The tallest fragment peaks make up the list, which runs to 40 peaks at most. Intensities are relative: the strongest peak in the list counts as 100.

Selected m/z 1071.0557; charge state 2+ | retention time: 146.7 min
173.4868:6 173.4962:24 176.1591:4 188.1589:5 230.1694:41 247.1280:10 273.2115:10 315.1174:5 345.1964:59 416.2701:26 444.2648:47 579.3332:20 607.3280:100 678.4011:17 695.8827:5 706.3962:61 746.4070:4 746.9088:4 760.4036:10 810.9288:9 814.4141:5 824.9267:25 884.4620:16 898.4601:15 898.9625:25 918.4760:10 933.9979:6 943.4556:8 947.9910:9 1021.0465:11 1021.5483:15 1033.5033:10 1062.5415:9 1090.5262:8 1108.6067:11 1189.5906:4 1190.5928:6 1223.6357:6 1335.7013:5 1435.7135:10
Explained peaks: {"y6": 1108.6067, "y7": 1223.6357, "y9": 1435.7135, "y12^2+": 898.9625, "b1": 345.1964, "b2": 444.2648, "b3": 607.3280, "b4": 706.3962, "b6": 918.4760, "b7": 1033.5033, "a2": 416.2701, "a3": 579.3332, "a4": 678.4011, "p-NH3^2+": 1062.5415, "whole tag": 230.1694}
Best hit: [TMT6plex]-DVYVPDDK[Succinyl]EEFVK[TMT6plex]
Certainty: 0.75
Other possibilities: none of these (0.25)

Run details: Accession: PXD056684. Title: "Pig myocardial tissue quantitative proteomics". The sample is from Sus scrofa domesticus. The study asks how low cumulative doses of doxorubicin affect the myocardium of pigs with pre-existing left ventricular pressure overload from aortic banding. Sixteen pigs were split into control, doxorubicin, banding and banding plus doxorubicin groups, and the heart tissue was analysed by TMT10plex quantitative proteomics, with groups mixed within each multiplex run. Enzyme: trypsin. Instrument = Orbitrap Fusion; fragmentation = HCD.